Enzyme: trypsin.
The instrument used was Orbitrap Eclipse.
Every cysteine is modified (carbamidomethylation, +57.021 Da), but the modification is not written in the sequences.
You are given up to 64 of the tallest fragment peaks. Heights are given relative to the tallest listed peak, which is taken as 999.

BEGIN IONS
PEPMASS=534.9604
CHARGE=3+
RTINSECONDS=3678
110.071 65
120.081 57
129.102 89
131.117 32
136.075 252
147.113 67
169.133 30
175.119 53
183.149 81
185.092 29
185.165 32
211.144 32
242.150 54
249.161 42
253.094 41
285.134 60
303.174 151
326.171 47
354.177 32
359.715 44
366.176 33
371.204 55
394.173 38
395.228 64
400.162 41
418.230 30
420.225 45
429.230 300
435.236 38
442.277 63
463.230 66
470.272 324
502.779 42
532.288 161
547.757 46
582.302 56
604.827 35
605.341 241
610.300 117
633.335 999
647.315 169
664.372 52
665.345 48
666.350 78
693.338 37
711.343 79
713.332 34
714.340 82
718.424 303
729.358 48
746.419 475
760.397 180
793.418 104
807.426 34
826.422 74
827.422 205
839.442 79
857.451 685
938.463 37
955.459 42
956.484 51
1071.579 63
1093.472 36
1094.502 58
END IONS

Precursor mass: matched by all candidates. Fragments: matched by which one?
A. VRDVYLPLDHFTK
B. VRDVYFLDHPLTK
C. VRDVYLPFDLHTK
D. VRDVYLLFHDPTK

Answer: A
Tally of matched b and y ions: 13 for A, 4 for B, 8 for C and 7 for D.

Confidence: near certain
Peaks accounted for: imm. H = 110.071, b2-17^2+ = 120.081, y1-18 = 129.102, imm. Y = 136.075, y1 = 147.113, internal LP-28 = 183.149, internal LP = 211.144, internal DH = 253.094, internal HF = 285.134, internal PLD = 326.171, b3-17 = 354.177, internal LDH = 366.176, b3 = 371.204, y3 = 395.228, internal DHF = 400.162, y7-18^2+ = 420.225, y7^2+ = 429.230, a4 = 442.277, internal PLDH = 463.230, b4 = 470.272, y4 = 532.288, b10^2+ = 604.827, a5 = 605.341, internal PLDHF = 610.300, b5 = 633.335, y5 = 647.315, y11-18^2+ = 665.345, internal PLDHFT = 711.343, a6 = 718.424, b6 = 746.419, y6 = 760.397, y7-18 = 839.442, y7 = 857.451, b9 = 1071.579